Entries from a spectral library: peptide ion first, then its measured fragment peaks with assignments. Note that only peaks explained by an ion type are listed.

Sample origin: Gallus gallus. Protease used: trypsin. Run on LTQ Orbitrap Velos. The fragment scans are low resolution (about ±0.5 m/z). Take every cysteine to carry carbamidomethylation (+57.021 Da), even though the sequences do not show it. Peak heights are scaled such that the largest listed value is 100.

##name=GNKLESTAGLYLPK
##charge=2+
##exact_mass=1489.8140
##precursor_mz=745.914
#mass/charge | RA | assignment
1078.7 | 100.0 | y(10)+
949.6 | 75.6 | y(9)+
1191.7 | 59.4 | y(11)+
1079.7 | 54.3 | y(10)+ M+1
1247.7 | 52.5 | b(12)+
660.7 | 51.1 | y(12)++
690.5 | 39.0 | y(6)+
1248.7 | 35.1 | b(12)+ M+1
950.6 | 34.5 | y(9)+ M+1
413.3 | 30.3 | b(4)+
761.5 | 30.3 | y(7)+
1192.7 | 28.7 | y(11)+ M+1
862.5 | 24.6 | y(8)+
244.2 | 19.8 | y(2)+
1134.6 | 15.7 | b(11)+
542.3 | 14.6 | b(5)+
395.3 | 13.5 | b(4)-H2O+
971.6 | 13.5 | b(10)+
520.3 | 13.1 | y(4)+
863.6 | 10.8 | y(8)+ M+1
1230.8 | 9.9 | b(12)-NH3+
1135.7 | 9.3 | b(11)+ M+1
801.5 | 9.2 | b(8)+
357.4 | 8.8 | y(3)+
1060.7 | 7.9 | y(10)-H2O+
858.5 | 7.4 | b(9)+
525.3 | 6.8 | b(5)-NH3+
629.5 | 6.8 | b(6)+
//
Confidence in the match: 99%

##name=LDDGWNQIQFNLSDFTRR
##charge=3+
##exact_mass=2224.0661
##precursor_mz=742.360
#mass/charge | RA | assignment
820.2 | 100.0 | y(13)++
999.3 | 81.5 | y(16)++
941.7 | 39.8 | y(15)++
699.1 | 28.1 | y(11)++
1056.7 | 23.5 | y(17)++
763.2 | 19.5 | y(12)++
642.6 | 18.1 | y(10)++
913.0 | 13.6 | y(14)++
//
Confidence in the match: 99%

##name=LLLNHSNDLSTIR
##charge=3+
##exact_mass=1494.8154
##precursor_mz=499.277
#mass/charge | RA | assignment
635.6 | 100.0 | y(11)++
626.7 | 17.4 | y(11)-H2O++ or y(11)-NH3++
692.2 | 14.1 | y(12)++
476.3 | 13.4 | y(4)+
579.0 | 6.1 | y(10)++
199.2 | 5.4 | a(2)+
907.5 | 4.2 | b(8)+
521.9 | 3.9 | y(9)++
227.2 | 3.4 | b(2)+
589.5 | 2.9 | y(5)+
389.4 | 2.7 | y(3)+
908.6 | 2.3 | b(8)+ M+1
477.3 | 1.5 | y(4)+ M+1
//
Confidence in the match: 99%

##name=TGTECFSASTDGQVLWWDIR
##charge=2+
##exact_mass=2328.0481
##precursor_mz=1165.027
#mass/charge | RA | assignment
1475.8 | 100.0 | y(12)+
888.6 | 88.5 | y(6)+
775.5 | 72.6 | y(5)+
987.8 | 40.5 | y(7)+
1388.6 | 38.5 | y(11)+
589.4 | 35.9 | y(4)+
1441.6 | 35.0 | b(14)+
1554.6 | 31.9 | b(15)+
1633.8 | 30.3 | y(14)+
836.4 | 29.9 | b(8)-H2O+
1287.5 | 26.8 | y(10)+
1172.5 | 26.3 | y(9)+
1546.7 | 26.1 | y(13)+
1423.7 | 24.8 | b(14)-H2O+
1926.8 | 21.7 | b(17)+
1634.9 | 20.2 | y(14)+ M+1
1722.7 | 17.0 | b(16)-H2O+
1457.7 | 17.0 | y(12)-H2O+
854.2 | 16.4 | b(8)+
1288.5 | 16.2 | y(10)+ M+1
1536.8 | 16.1 | b(15)-H2O+
1555.8 | 15.9 | b(15)+ M+1
403.4 | 15.7 | y(3)+
1908.9 | 15.5 | b(17)-H2O+
1389.7 | 12.8 | y(11)+ M+1
1214.6 | 12.4 | b(12)+
549.1 | 12.2 | b(5)+
1115.8 | 11.4 | y(8)+
//
Confidence in the match: 99%